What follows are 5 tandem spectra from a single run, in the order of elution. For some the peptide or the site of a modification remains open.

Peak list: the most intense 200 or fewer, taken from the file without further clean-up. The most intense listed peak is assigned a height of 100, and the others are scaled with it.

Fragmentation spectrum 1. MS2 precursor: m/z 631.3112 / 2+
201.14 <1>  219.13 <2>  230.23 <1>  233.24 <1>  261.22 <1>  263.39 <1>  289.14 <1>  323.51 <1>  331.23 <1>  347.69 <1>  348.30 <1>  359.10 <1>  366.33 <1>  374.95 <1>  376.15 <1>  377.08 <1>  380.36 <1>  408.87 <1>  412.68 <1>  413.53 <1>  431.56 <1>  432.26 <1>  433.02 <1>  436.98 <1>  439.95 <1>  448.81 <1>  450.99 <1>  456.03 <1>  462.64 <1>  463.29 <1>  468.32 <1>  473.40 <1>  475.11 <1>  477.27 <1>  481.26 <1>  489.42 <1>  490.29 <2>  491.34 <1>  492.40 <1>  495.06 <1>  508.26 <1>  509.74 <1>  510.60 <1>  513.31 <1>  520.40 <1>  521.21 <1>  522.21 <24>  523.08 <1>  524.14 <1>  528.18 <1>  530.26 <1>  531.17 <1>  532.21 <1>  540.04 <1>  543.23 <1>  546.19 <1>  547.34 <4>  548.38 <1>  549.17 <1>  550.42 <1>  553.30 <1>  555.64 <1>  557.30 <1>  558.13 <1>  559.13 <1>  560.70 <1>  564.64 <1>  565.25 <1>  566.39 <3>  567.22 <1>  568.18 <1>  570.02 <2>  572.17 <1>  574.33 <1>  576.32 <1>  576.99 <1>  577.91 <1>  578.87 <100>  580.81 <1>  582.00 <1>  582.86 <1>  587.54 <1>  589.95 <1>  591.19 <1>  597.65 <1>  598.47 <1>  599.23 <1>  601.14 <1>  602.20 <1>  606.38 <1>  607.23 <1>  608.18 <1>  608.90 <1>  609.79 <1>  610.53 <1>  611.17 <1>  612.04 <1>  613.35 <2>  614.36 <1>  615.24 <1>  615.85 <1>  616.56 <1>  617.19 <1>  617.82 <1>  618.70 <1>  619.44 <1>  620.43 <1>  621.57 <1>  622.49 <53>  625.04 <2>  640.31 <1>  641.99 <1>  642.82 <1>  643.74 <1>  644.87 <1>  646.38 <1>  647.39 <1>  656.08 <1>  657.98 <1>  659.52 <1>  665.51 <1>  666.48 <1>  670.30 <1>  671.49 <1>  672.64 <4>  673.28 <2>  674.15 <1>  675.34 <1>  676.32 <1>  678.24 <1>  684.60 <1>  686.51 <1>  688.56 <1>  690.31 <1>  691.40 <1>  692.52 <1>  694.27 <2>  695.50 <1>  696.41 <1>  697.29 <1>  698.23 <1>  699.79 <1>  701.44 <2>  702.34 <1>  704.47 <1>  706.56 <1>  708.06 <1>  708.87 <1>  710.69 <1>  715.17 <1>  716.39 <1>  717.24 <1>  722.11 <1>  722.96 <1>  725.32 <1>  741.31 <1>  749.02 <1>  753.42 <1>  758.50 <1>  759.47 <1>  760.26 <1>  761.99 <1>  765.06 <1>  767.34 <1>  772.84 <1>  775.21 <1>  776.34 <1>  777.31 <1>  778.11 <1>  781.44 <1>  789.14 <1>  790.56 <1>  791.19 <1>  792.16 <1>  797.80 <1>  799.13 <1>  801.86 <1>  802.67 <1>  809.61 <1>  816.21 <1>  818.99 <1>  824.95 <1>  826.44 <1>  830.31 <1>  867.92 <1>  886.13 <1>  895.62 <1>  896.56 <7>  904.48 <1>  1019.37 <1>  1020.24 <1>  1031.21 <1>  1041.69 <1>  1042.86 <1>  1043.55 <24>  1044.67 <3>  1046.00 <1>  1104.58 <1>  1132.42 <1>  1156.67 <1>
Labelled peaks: b3 +[TMT6plex]-TTD (547.34); b4 +F (694.27); b6 +SD (896.56); b7 +F (1043.55); parent-H2O++ (622.49); b3 isotope (548.38); b7 isotope (1044.67)
Putative peptide: [TMT6plex]-TTDFSDFLS
Certainty: 0.99
Explained intensity: 32%
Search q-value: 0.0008

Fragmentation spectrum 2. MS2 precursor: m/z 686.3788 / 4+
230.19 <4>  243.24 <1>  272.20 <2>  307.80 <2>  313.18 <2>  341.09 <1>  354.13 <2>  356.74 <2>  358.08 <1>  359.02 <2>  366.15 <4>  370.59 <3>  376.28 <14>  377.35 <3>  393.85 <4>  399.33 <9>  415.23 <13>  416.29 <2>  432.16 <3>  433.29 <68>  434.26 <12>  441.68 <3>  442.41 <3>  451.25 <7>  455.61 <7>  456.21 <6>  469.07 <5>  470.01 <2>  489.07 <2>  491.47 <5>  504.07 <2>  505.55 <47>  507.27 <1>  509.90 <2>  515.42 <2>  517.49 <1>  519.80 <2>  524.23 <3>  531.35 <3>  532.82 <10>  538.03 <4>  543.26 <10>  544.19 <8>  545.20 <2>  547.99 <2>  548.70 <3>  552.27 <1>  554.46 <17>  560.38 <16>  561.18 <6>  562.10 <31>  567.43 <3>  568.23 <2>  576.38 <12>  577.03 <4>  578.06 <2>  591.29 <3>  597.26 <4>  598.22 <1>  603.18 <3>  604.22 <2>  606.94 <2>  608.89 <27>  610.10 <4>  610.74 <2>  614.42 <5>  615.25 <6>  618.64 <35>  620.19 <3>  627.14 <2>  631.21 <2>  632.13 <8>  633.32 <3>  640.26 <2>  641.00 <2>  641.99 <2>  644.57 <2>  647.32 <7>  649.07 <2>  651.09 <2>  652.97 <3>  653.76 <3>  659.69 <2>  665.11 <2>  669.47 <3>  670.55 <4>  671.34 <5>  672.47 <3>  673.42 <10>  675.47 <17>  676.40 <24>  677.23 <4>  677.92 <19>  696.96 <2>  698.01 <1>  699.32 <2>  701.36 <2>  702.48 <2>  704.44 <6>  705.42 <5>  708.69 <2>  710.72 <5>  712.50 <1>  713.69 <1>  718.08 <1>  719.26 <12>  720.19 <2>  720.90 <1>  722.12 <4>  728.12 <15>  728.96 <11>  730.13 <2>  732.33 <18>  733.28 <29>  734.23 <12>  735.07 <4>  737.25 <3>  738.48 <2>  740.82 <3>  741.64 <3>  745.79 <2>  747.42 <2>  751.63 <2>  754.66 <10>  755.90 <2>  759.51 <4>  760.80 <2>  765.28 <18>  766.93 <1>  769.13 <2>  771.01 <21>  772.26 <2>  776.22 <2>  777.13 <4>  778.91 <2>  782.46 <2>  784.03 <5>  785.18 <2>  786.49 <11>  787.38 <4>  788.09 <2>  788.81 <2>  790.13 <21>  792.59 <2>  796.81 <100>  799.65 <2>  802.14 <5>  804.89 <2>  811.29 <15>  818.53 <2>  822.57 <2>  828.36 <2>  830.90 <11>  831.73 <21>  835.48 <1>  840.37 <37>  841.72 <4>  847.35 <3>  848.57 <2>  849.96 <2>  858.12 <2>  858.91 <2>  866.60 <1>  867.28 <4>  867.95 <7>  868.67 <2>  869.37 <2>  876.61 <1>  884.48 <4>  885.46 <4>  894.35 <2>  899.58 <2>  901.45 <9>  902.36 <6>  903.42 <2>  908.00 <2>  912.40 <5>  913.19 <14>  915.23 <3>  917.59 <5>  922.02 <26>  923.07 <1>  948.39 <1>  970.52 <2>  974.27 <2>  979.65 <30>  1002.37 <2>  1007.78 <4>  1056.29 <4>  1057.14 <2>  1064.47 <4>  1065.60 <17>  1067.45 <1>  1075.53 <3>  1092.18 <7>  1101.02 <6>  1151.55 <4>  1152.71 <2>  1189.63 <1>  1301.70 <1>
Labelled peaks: none
Putative peptide: none found

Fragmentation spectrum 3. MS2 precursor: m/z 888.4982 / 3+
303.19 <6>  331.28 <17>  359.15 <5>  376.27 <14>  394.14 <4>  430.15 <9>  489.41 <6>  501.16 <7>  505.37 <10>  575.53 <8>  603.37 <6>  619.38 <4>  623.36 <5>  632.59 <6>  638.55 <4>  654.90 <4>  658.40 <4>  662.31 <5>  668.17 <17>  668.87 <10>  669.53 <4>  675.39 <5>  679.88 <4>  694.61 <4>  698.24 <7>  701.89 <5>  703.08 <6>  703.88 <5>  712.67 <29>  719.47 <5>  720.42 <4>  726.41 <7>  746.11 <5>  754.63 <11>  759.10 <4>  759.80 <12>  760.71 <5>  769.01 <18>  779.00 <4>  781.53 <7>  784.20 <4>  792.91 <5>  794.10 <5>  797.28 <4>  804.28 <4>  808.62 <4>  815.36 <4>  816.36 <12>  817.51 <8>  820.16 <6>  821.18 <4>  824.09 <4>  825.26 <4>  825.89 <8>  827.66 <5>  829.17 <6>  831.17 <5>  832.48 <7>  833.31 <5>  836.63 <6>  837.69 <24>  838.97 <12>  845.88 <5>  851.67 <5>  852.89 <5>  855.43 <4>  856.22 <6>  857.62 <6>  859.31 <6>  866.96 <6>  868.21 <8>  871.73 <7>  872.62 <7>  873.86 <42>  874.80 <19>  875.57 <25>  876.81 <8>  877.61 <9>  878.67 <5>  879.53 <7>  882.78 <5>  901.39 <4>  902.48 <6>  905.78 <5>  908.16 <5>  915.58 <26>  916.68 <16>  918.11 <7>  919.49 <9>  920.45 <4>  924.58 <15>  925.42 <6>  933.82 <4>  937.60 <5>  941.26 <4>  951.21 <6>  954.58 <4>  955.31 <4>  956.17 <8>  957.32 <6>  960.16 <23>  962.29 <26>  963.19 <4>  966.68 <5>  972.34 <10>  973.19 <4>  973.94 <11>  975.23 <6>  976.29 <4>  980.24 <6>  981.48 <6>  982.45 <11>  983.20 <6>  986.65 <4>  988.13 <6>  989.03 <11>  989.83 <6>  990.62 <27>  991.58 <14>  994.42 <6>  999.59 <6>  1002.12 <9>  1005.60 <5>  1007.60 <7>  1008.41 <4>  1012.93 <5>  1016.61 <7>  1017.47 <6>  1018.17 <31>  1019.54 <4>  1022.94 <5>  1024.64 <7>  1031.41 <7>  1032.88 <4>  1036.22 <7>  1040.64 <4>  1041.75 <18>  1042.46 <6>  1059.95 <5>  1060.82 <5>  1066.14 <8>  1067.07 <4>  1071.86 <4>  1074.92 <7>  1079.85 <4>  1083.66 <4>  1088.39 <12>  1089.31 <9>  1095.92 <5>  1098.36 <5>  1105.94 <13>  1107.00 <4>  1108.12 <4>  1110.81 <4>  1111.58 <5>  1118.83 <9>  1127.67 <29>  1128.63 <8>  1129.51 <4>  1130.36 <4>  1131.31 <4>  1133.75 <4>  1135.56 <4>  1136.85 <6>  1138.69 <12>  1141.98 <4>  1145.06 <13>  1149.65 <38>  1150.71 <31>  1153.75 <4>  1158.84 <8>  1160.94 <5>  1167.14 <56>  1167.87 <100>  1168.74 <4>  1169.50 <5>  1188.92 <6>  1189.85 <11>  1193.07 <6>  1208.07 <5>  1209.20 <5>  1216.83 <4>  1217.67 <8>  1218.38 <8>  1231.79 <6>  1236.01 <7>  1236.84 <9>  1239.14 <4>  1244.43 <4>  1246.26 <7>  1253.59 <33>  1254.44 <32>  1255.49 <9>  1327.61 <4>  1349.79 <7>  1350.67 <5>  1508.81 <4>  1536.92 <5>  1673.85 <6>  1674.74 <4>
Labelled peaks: y1 +K[TMT6plex] (376.27); y2 +L (489.41); y3 +N (603.37); y6 +VNV (915.58); y8 +PD[Cation:Na] (1149.65); y8++ (575.53); y10 +SI (1349.79); y13 +PQV (1673.85); y13++ (837.69); y19++ (1118.83); y20++ +P (1167.14); b1 +[TMT6plex]-T (331.28); b4 +PSF (662.31); b5 +G (719.47); b6 +I (832.48); b7 +S (919.49); b8 +A (990.62); b16++ (924.58); b19++ +NVN (1088.39); b20++ +L (1145.06); a1 (303.19); b7 isotope (920.45); b8 isotope (991.58); y8 isotope (1150.71); y10 isotope (1350.67); y13 isotope (1674.74)
Putative peptide: [TMT6plex]-TPSFGISAPQVSIPDVNVNLK[TMT6plex] + a sodium ion in place of a proton (+21.982 Da) (site open)
Certainty: 0.90

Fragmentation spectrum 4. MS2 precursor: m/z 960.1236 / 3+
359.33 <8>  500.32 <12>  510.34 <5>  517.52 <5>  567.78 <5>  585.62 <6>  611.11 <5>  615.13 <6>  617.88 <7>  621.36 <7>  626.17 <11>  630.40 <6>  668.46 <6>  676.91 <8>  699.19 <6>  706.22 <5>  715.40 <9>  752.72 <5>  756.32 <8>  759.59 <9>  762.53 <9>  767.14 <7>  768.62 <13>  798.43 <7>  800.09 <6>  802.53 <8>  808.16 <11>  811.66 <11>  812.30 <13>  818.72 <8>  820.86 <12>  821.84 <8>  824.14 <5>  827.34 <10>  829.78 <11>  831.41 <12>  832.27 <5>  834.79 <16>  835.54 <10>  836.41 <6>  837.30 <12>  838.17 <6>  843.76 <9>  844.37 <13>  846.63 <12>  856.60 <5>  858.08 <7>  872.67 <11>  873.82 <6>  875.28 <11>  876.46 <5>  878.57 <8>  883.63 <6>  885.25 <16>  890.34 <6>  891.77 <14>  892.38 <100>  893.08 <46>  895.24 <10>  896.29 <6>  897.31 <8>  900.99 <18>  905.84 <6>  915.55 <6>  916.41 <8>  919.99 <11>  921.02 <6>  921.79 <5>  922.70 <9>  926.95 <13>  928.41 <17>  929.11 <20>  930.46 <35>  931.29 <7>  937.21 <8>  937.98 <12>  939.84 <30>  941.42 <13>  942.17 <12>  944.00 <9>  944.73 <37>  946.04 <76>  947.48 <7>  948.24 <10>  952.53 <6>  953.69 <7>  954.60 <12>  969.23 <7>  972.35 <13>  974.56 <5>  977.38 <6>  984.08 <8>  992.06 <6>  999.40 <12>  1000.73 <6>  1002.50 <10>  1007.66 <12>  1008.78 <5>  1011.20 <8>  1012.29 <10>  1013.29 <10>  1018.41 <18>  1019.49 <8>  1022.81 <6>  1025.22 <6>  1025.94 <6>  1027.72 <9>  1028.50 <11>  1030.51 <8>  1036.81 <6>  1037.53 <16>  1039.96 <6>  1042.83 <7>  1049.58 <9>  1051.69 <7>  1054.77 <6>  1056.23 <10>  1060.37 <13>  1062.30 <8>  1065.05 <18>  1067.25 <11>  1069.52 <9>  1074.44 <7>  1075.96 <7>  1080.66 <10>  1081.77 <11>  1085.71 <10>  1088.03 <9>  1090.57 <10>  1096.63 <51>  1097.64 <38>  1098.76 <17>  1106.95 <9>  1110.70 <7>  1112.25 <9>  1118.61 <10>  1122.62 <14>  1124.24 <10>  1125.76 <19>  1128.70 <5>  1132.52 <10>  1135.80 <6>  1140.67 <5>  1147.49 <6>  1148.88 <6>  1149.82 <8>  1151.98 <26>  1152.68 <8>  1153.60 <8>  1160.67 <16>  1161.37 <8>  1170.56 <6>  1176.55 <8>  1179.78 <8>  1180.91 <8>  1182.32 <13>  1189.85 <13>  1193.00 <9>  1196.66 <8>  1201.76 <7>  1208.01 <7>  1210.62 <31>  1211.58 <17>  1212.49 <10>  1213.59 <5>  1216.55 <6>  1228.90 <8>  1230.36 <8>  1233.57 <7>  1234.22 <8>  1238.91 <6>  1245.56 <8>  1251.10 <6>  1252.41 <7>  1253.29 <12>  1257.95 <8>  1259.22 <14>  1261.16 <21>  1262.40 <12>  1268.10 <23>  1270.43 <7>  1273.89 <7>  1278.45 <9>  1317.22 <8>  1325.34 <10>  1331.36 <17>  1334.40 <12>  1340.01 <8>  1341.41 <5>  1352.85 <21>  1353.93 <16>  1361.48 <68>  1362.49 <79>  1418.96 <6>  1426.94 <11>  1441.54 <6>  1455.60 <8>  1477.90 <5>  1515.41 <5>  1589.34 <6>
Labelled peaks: none
Putative peptide: no peptide assigned

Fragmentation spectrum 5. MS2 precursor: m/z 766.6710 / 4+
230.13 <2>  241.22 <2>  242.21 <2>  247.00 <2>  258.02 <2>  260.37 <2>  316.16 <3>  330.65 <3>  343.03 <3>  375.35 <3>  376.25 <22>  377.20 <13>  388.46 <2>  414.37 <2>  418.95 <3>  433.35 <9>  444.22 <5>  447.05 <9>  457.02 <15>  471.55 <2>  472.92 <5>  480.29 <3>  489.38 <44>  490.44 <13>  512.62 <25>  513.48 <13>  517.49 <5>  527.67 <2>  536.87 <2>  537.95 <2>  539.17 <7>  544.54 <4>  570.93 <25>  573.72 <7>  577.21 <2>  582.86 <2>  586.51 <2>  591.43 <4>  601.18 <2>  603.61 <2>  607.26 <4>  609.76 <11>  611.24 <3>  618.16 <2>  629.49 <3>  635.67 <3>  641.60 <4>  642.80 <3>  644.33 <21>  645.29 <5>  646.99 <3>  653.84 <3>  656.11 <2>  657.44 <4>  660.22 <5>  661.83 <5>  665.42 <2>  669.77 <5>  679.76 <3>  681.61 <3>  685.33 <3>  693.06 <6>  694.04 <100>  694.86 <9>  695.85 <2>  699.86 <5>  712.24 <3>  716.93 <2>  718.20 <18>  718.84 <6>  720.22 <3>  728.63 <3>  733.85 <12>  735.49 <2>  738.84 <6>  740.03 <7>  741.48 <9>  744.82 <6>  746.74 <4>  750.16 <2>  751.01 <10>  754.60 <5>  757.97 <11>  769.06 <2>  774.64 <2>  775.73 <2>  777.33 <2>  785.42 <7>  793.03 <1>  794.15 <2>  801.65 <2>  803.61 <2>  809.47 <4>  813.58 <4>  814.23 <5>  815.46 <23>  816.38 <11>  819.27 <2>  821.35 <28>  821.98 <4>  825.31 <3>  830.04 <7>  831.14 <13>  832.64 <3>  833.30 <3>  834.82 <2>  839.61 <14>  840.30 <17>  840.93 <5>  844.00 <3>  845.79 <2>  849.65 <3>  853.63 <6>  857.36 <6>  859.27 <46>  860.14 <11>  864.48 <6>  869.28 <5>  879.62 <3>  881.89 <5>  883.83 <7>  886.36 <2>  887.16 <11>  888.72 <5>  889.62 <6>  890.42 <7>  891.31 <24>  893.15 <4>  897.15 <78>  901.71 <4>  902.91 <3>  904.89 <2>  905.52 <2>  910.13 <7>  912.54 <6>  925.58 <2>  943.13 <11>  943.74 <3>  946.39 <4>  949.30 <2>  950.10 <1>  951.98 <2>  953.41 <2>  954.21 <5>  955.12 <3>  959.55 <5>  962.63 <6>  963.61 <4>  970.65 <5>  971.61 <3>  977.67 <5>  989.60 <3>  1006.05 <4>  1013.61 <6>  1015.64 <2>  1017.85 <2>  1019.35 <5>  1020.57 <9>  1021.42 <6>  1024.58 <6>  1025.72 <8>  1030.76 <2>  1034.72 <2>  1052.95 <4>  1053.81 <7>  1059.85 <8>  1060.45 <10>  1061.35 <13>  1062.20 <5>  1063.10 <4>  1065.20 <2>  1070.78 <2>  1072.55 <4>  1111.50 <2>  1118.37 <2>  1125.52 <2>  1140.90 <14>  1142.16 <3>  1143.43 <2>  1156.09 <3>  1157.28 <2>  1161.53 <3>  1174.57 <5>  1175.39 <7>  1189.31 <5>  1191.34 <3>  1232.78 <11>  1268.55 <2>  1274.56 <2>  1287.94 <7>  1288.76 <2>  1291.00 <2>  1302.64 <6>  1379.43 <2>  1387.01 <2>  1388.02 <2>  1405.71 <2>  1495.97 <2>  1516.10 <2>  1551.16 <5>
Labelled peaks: y1 +K[TMT6plex] (376.25); y2 +I (489.38); y5 +DGL (774.64); y7 +QG (959.55); y11++ (718.20); y13++ +QD (839.61); b6 (912.54); b6++ (457.02); b7 +L (1025.72); b8 +D (1140.90); b8++ (570.93); b9++ +F (644.33); b10++ +V (694.04); b11++ +Q (757.97); b12++ +D (815.46); y2 isotope (490.44)
Putative peptide: [TMT6plex]-QLTLQVLDFVQDPC[Carbamidomethyl]FAQGDGLIK[TMT6plex]
Certainty: 0.90
Explained intensity: 26%
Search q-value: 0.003

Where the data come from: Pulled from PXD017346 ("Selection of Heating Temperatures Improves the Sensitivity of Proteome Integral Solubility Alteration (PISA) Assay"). Biological source: Homo sapiens. Recorded for this sample: material: cell line lysate. Proteins were digested with trypsin. Note that the data were acquired on Orbitrap Fusion with CID fragmentation. MS2 resolution: low (0.5 m/z tolerance).